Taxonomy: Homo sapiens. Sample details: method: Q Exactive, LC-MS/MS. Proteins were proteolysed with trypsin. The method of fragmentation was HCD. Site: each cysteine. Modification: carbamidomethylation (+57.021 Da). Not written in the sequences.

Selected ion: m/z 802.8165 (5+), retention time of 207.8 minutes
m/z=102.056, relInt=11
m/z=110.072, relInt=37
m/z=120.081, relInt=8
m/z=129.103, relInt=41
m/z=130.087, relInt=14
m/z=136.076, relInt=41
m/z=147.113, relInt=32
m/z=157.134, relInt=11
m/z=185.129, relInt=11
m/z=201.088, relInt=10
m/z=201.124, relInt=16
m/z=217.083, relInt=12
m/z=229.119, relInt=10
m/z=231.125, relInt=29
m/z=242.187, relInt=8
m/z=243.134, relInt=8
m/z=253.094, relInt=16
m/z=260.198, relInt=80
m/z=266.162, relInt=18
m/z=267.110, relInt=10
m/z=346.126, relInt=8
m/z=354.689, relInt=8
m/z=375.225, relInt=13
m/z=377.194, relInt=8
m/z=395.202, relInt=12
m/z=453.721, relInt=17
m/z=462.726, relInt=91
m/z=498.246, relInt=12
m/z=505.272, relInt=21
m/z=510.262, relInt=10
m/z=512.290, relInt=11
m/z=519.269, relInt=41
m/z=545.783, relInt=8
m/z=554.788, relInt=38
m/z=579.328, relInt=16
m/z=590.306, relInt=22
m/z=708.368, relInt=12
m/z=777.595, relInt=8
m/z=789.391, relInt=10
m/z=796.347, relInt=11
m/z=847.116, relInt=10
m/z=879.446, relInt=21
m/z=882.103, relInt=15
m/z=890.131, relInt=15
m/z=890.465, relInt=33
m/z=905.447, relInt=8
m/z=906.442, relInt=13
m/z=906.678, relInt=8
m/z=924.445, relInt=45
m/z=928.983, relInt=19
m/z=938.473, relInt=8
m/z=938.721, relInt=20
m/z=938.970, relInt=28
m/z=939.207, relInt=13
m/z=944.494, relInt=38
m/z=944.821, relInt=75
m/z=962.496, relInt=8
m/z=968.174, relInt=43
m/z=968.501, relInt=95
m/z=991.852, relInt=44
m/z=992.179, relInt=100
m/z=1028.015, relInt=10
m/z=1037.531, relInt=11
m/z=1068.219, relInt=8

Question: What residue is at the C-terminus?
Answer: The residue is lysine (K).

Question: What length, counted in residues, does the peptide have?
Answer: Its length is 35 residues.

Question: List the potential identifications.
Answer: KHEAIETDIAAYEERVQAVVAVARELEAENYHDIK
Confidence: secure, 98%
Not ruled out: none in contention

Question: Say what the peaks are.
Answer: 102.056 -> E immonium, 110.072 -> H immonium, 129.103 -> y1-H2O, 130.087 -> y1-NH3, 136.076 -> Y immonium, 147.113 -> y1, 157.134 -> int(AI-CO), 185.129 -> int(AI), 201.088 -> int(EA), 201.124 -> int(DI-CO), 217.083 -> int(TD), 229.119 -> int(DI), 242.187 -> y2-H2O, 243.134 -> int(IE), 253.094 -> int(HD), 260.198 -> y2, 266.162 -> b2, 267.110 -> int(HE), 346.126 -> int(ETD), 354.689 -> b6^2, 375.225 -> y3, 377.194 -> b3-H2O, 395.202 -> b3, 453.721 -> b8-H2O^2, 462.726 -> b8^2, 510.262 -> b9-H2O^2, 512.290 -> y4, 519.269 -> b9^2, 545.783 -> b10-H2O^2, 554.788 -> b10^2, 579.328 -> b5, 590.306 -> b11^2, 708.368 -> b6, 789.391 -> y6, 847.116 -> y22^3, 879.446 -> y15^2, 890.131 -> y23^3, 890.465 -> y23^3 M+1, 906.442 -> b8-H2O, 924.445 -> b8, 928.983 -> y16^2, 944.494 -> y24^3, 944.821 -> y24^3 M+1, 968.174 -> y25^3, 968.501 -> y25^3 M+1, 991.852 -> y26^3, 992.179 -> y26^3 M+1, 1028.015 -> b18^2, 1037.531 -> b9

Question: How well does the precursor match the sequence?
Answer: Calc. m/z 802.8109, error +7.0 ppm.

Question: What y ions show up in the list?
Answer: y1, y2, y3, y4, y6, y15, y16, y22, y23, y24, y25 and y26.

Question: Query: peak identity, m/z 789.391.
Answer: mz=789.391; ion=y6; description=the last 6 residues (NYHDIK), charge 1+